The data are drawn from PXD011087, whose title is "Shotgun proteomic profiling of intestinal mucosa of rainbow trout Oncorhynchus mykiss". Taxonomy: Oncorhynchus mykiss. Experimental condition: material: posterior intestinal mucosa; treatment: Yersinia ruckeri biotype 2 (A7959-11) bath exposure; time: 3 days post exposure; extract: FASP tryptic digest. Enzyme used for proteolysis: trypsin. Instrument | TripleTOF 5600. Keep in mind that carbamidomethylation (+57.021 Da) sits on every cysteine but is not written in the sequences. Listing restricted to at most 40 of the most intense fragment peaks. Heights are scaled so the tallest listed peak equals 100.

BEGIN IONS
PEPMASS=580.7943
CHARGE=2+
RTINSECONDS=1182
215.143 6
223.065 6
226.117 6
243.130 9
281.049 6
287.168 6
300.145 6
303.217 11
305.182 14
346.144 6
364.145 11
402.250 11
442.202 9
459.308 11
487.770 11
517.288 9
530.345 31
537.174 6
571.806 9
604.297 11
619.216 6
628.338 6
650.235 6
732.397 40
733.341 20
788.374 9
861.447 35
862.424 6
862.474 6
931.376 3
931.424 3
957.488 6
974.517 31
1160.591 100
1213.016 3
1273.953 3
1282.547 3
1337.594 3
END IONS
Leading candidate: GELESDAGVRK
Estimated probability: 90%
Modified residues: none
Calculated monoisotopic mass: 1159.5833 Da
Error: -8.0 ppm
Intensity explained: 53%
From protein: Sodium/potassium-transporting ATPase subunit beta (atp1b1a, A0A8C7LFX7)
Residues the ladder does not order: G1-E2, S5-D6, G8-V9, R10-K11
Peaks accounted for: 303.217 y_2; 459.308 y_4; 487.770 y_9²⁺; 530.345 y_5; 571.806 p-H2O²⁺; 628.338 y_6-NH3; 732.397 y_7; 861.447 y_8; 1160.591 p